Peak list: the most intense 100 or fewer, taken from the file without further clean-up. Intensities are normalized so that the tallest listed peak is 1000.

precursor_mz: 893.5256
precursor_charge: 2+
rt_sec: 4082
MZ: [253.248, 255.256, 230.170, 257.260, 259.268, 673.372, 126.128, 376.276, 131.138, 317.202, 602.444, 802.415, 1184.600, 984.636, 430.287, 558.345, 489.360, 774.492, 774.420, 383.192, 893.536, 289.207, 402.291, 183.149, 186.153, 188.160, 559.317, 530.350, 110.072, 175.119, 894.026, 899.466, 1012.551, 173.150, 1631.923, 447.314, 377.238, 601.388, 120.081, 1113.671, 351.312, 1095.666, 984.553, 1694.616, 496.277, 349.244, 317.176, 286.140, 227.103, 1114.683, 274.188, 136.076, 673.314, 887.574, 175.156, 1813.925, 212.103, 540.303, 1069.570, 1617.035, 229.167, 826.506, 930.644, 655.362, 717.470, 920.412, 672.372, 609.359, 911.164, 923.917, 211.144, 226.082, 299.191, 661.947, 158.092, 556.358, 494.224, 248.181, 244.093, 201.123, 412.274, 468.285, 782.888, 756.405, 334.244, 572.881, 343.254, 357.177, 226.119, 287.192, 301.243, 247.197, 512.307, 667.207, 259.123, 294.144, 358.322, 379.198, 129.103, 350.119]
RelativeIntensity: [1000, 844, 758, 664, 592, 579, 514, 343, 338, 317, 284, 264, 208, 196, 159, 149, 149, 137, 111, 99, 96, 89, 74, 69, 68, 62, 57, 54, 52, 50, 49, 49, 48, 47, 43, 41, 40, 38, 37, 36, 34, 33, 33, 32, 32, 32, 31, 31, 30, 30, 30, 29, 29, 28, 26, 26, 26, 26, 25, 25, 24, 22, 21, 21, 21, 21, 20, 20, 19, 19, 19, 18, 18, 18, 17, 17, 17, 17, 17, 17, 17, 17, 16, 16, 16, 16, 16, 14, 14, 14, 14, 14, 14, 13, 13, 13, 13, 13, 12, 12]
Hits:
1. [TMT6plex]-SLQDEPIGDLLK[TMT6plex] [99%]
Chemical formula: C74[13C]8H138N16[15N]2O25 | Backbone bonds with an ion: 11 of 11 | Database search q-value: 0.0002 | From protein: Transmembrane protein (KIW84_061411, A0A9D4W477) | Protein positions: 353-364 | Precursor neutral mass: 1785.037 Da | Order not shown by the fragments: none
Peak assignments:
tag reporter	126.128
tag reporter	131.138
cleaved tag	230.170
internal-IGD	286.140
a1	289.207
b1	317.202
internal-LQD	357.177
y1	376.276
internal-PIGD	383.192
a2	402.291
b2-H2O	412.274
b2	430.287
y2	489.360
internal-PIGDL	496.277
a3	530.350
b3	558.345
y3	602.444
internal-PIGDLL	609.359
b4-H2O	655.362
b4	673.372
y4	717.470
a5	774.420
y5	774.492
b5	802.415
y6	887.574
b6	899.466
a7	984.553
y7	984.636
b7	1012.551
b8	1069.570
y8-H2O	1095.666
y8	1113.671
y8 M+1	1114.683
b9	1184.600

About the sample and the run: The sample material stems from Lathyrus oleraceus subsp. oleraceus. Experimental condition: material: seed protein isolate. The enzyme used for digestion was trypsin. Acquisition instrument: Q Exactive.